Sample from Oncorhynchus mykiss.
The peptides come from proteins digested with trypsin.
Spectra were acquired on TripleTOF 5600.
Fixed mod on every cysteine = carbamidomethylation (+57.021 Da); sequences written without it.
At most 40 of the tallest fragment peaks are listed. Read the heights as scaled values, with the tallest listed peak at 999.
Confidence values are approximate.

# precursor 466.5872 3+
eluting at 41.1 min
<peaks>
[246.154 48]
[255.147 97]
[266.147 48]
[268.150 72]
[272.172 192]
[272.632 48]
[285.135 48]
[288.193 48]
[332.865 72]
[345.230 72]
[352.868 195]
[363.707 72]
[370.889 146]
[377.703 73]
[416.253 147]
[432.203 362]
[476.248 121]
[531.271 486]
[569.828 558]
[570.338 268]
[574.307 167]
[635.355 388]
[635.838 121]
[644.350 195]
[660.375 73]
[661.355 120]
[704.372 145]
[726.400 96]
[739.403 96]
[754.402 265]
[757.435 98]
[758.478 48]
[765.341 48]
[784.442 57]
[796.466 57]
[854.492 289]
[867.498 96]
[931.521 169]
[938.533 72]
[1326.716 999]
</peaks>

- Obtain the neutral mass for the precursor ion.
  Mass (neutral) 1396.740 Da, computed as (m/z − 1.00728) × 3.

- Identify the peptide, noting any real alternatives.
  AGMQRPLLVCPR - confident

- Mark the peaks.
  255.147: y2-NH3 | 272.172: y2 | 272.632: b5++ | 377.703: b7++ | 432.203: y3 | 531.271: y4 | 569.828: y9++ | 635.355: y10++ | 644.350: y5 | 754.402: b7 | 757.435: y6 | 854.492: y7 | 867.498: b8 | 1326.716: y11

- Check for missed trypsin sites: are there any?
  No.

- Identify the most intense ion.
  The identity of the m/z 1326.716 peak is y11: the last 11 residues (GMQRPLLVCPR), charge 1+.

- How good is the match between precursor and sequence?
  Theoretical m/z 466.5883; mass error -2.4 ppm.

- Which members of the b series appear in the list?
  b5, b7 and b8.